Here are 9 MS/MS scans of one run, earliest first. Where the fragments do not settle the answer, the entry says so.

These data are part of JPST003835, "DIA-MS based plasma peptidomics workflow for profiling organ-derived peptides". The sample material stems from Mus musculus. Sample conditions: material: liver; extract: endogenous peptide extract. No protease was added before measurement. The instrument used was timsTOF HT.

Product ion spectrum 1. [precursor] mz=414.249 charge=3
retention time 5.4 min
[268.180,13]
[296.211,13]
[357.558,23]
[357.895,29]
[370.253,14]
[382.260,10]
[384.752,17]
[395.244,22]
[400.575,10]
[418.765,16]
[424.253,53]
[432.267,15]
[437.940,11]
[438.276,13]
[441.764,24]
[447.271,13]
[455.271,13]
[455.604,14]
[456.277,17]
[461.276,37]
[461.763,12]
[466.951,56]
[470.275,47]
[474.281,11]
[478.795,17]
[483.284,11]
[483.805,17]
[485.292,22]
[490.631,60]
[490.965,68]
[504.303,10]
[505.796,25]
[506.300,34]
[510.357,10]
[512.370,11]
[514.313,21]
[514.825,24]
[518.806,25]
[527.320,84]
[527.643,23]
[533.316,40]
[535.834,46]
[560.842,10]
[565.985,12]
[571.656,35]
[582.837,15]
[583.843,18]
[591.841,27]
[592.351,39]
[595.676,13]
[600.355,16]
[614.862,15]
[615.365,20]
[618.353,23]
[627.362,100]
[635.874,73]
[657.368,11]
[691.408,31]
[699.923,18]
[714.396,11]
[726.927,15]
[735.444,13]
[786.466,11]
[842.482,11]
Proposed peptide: unknown

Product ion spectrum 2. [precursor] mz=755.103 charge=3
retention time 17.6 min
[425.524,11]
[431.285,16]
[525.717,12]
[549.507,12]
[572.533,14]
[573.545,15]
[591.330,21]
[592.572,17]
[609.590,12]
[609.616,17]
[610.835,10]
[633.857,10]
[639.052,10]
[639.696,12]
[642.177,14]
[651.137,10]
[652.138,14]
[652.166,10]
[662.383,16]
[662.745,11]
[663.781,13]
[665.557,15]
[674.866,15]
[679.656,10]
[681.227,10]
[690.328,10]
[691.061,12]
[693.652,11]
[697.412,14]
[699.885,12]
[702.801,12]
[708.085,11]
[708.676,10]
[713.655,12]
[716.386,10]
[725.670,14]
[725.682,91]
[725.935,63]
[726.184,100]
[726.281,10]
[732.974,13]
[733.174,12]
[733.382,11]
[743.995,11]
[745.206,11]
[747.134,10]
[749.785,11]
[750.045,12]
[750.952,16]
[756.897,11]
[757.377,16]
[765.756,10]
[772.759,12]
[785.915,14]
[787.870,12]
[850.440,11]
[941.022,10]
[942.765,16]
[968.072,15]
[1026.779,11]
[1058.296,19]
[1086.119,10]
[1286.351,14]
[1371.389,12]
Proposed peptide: unknown

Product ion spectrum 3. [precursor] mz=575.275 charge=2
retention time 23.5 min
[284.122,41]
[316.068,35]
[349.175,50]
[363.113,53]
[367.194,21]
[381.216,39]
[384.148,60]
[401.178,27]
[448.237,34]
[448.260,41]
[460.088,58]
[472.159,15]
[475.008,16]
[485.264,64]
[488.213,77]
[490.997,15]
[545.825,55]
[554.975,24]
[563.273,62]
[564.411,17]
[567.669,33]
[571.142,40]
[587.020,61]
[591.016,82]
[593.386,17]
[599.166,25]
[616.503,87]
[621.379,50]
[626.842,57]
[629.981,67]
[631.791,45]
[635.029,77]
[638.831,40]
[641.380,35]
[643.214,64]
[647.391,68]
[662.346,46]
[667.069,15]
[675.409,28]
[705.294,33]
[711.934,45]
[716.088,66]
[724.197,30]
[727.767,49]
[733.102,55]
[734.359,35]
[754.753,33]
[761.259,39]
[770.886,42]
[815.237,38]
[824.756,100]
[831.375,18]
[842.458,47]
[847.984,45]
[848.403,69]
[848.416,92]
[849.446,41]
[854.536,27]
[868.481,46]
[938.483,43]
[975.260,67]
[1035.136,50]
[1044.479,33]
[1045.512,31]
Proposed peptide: DSVWVDVKDS (confidence 0.95)
Mods: none
Residues the ladder does not order: D1-V3, K8-D9
Peak identities:
- y7, 848.42
- b4, 488.21
- y5, 563.27
- y3, 349.18
- y6, 662.35
- b3-H2O, 284.12
- y4, 448.24
- b9, 1044.48
- y7-NH3, 831.38

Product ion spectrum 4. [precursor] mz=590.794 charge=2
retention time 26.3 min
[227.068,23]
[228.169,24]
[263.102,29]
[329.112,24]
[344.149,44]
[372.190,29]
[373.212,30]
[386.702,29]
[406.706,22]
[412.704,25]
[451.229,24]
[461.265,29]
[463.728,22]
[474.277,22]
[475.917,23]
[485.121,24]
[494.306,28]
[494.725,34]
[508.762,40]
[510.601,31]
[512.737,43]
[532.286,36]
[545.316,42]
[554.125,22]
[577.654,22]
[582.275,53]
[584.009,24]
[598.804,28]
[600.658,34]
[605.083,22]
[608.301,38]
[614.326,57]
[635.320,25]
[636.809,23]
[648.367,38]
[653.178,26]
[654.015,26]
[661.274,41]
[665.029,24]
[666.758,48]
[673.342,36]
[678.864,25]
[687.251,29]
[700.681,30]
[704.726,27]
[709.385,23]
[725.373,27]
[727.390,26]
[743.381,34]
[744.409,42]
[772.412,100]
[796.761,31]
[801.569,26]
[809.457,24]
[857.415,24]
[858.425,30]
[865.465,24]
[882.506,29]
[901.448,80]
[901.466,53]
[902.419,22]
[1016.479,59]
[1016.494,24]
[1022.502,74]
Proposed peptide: SAPRNFVENF (confidence 0.75); something unlisted (confidence 0.25)
Peak identities:
- b7, 772.41
- b8, 901.45
- y8, 1022.50
- parent-NH3²⁺, 582.28
- a7, 744.41
- b6, 673.34
- internal-PRNFVE, 743.38
- y2-NH3, 263.10
- b7²⁺, 386.70
- b8²⁺, 451.23

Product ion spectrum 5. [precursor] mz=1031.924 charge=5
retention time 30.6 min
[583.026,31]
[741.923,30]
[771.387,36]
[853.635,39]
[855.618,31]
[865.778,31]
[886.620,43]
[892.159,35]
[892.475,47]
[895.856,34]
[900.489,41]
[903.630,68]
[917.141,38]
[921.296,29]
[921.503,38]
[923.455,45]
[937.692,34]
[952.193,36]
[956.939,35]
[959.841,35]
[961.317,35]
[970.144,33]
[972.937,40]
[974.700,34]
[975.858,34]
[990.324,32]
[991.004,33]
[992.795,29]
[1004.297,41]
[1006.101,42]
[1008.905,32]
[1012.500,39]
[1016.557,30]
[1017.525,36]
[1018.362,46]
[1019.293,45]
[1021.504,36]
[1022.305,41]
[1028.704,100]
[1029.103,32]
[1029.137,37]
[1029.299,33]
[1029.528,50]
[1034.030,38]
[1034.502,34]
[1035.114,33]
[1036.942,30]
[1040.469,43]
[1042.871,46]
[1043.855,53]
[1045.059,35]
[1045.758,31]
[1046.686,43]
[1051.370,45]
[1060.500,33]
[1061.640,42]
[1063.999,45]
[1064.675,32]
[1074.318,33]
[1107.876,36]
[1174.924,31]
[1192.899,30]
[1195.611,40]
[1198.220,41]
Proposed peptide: unidentified

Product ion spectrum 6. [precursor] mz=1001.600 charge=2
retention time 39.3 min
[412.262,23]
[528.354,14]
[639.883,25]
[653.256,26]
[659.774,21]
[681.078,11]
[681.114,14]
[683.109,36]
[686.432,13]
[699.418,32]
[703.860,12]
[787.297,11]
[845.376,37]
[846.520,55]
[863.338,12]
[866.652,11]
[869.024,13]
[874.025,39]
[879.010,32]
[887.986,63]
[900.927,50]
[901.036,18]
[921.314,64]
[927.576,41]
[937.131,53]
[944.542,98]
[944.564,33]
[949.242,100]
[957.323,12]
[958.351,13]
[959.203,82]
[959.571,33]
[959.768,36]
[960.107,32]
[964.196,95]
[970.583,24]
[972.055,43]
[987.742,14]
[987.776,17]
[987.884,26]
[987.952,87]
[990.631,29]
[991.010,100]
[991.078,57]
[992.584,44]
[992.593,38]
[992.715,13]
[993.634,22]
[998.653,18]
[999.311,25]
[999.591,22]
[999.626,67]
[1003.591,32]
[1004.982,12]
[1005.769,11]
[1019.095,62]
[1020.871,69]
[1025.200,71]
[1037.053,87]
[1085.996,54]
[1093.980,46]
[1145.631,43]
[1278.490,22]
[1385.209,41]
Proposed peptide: no peptide assigned

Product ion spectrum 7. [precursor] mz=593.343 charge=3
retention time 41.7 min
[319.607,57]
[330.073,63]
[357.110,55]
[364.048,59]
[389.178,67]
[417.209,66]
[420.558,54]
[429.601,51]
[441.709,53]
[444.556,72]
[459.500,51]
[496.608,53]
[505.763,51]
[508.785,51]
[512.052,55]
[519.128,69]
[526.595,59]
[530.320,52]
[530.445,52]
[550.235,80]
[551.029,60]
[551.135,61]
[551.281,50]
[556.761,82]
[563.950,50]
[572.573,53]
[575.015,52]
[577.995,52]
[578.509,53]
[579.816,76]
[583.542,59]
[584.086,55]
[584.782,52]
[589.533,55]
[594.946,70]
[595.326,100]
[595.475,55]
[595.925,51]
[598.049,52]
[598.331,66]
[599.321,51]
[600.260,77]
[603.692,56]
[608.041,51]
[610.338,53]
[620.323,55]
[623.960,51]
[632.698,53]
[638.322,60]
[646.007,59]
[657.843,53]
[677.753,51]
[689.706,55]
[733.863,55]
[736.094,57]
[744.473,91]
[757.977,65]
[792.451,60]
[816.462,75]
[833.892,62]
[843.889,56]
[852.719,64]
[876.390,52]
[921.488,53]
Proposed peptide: unknown

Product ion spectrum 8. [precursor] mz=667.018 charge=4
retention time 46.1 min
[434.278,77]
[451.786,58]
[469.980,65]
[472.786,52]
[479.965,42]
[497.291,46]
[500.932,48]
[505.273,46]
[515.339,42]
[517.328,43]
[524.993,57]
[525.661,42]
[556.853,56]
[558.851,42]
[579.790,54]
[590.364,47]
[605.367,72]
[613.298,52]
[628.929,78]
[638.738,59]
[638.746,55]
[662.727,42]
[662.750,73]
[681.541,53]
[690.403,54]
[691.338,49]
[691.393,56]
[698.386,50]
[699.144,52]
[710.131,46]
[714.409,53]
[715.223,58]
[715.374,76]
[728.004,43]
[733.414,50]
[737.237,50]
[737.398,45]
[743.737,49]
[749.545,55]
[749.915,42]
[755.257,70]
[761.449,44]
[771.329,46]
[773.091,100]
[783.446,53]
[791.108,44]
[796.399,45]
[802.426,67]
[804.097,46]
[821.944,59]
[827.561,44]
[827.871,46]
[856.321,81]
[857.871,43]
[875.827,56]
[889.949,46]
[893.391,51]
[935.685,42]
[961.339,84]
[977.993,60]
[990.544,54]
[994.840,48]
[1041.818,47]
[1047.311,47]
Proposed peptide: unknown

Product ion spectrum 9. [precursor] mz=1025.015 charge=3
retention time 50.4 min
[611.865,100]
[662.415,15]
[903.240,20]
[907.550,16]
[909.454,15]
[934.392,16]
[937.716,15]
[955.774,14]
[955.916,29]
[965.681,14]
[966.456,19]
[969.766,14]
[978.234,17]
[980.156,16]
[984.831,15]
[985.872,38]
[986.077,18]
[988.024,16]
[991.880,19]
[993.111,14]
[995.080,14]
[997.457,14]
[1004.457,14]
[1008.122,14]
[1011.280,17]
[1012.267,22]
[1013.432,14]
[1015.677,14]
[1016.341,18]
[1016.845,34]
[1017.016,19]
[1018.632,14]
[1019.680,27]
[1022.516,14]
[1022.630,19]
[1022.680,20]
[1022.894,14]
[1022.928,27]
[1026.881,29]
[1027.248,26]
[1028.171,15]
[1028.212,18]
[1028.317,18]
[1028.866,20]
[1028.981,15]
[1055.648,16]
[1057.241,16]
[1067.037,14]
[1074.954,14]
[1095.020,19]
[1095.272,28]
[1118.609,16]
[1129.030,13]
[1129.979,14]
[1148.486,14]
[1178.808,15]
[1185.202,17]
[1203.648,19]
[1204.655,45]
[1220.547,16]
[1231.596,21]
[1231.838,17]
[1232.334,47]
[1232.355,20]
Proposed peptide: unidentified